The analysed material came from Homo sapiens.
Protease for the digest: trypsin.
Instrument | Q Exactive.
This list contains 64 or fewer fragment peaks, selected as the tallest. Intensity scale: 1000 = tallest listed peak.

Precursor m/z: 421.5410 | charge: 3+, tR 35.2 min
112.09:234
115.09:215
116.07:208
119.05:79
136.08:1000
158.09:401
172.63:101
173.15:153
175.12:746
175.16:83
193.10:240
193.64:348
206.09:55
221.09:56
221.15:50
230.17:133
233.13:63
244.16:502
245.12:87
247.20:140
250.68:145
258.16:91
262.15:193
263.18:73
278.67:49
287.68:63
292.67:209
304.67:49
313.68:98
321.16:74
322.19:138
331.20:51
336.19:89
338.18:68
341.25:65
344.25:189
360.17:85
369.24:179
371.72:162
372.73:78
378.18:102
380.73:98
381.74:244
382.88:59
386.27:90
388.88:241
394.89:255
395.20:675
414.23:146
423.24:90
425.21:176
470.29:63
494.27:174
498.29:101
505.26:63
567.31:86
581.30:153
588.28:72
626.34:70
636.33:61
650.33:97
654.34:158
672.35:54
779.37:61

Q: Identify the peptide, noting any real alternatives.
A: (tmt)-RES(ph)SVGYR (prob. 0.98)

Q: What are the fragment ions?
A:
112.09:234 R-NH3 immonium
115.09:215 ?
116.07:208 ?
119.05:79 ?
136.08:1000 Y immonium
158.09:401 y1-NH3
172.63:101 ?
173.15:153 ?
175.12:746 y1
175.16:83 ?
193.10:240 internal GY-CO
193.64:348 b1++
206.09:55 ?
221.09:56 internal GY
221.15:50 ?
230.17:133 intact tag
233.13:63 ?
244.16:502 ?
245.12:87 ?
247.20:140 ?
250.68:145 ?
258.16:91 b2++
262.15:193 ?
263.18:73 ?
278.67:49 ?
287.68:63 ?
292.67:209 b3-H3PO4++
304.67:49 ?
313.68:98 ?
321.16:74 y2-NH3
322.19:138 ?
331.20:51 ?
336.19:89 b4-H3PO4++
338.18:68 y2
341.25:65 ?
344.25:189 ?
360.17:85 ?
369.24:179 ?
371.72:162 ?
372.73:78 ?
378.18:102 y3-NH3
380.73:98 ?
381.74:244 ?
382.88:59 ?
386.27:90 b1
388.88:241 precursor-H3PO4+++
394.89:255 ?
395.20:675 y3
414.23:146 b6-H3PO4++
423.24:90 ?
425.21:176 ?
470.29:63 ?
494.27:174 y4
498.29:101 b2-NH3
505.26:63 ?
567.31:86 ?
581.30:153 y5
588.28:72 ?
626.34:70 ?
636.33:61 ?
650.33:97 y6-H3PO4
654.34:158 ?
672.35:54 ?
779.37:61 y7-H3PO4

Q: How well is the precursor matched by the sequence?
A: m/z calculated: 421.5412. Resulting error: -0.6 ppm.

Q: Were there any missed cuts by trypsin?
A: Missed cleavage count: 1; located after R1.